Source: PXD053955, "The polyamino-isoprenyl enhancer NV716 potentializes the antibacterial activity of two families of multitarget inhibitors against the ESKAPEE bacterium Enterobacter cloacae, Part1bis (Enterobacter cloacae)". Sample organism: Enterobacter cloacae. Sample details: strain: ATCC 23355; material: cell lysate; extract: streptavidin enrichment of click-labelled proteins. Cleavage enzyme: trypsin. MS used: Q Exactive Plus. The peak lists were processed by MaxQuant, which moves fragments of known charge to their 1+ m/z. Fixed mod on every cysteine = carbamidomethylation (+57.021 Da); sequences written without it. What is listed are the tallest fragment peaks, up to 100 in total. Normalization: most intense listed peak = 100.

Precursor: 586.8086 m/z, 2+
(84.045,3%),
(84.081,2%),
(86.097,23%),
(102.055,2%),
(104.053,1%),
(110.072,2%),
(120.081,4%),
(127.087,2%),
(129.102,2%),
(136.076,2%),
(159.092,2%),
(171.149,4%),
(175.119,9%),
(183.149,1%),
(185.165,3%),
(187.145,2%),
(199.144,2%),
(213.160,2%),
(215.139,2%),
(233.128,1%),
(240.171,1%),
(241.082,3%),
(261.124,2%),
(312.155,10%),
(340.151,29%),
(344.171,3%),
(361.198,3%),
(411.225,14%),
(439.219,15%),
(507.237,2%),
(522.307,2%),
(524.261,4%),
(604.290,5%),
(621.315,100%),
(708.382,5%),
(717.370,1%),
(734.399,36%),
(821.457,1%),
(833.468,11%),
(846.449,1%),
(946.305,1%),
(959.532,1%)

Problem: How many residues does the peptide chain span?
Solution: The peptide is 9 residues long.

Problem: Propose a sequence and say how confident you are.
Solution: [Gln->pyro-Glu]-QEVVLPYWR
Match probability: 99%

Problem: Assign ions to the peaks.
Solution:
- 621.315: y4
- 734.399: y5
- 340.151: b3
- 86.097: immonium L/I
- 439.219: b4
- 411.225: a4
- 833.468: y6
- 312.155: a3
- 175.119: y1
- 604.290: y4-NH3
- 171.149: int(VV-CO)
- 524.261: y3
- 344.171: y2-NH3
- 361.198: y2
- 185.165: int(VL-CO)
- 84.045: a1
- 241.082: b2
- 136.076: immonium Y
- 159.092: immonium W
- 102.055: immonium E
- 261.124: int(PY)
- 199.144: int(VV)
- 213.160: int(VL)
- 507.237: y3-NH3
- 717.370: y5-NH3
- 233.128: int(PY-CO)

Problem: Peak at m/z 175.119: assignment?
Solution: For m/z 175.119, the assignment is y1: the last residue (R), charge 1+.